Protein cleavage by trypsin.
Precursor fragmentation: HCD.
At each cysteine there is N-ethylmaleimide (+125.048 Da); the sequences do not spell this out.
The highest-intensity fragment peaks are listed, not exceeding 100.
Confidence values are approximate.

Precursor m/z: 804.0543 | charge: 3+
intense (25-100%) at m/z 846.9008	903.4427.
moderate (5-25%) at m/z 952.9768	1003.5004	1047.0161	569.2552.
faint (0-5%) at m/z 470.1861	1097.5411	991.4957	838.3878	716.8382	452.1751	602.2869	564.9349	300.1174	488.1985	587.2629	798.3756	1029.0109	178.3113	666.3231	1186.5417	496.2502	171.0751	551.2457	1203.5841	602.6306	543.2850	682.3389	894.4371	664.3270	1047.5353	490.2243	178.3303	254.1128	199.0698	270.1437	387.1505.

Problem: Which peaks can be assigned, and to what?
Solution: y5 at 543.2850, y8 at 991.4957, y8 2+ at 496.2502, y10 2+ at 602.2869, y11 2+ at 666.3231, y12 2+ at 716.8382, y13 2+ at 798.3756, y14 2+ at 846.9008, y15 2+ at 903.4427, y16 2+ at 952.9768, y17 2+ at 1003.5004, y18 2+ at 1047.0161, y19 2+ at 1097.5411, y10-NH3 at 1186.5417, y14-NH3 2+ at 838.3878, y15-H2O 2+ at 894.4371, b2-H2O at 199.0698, b3-H2O at 300.1174, b4-H2O at 387.1505, b5-H2O at 488.1985, b6-H2O at 587.2629

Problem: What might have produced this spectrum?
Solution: ESTSTVLPYTQPDYERPSSPR
Match probability: 0.99

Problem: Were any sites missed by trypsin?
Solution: Zero missed sites.

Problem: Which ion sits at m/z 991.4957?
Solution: Ion: y8. m/z: 991.4957. Corresponds to the last 8 residues (YERPSSPR), charge 1+.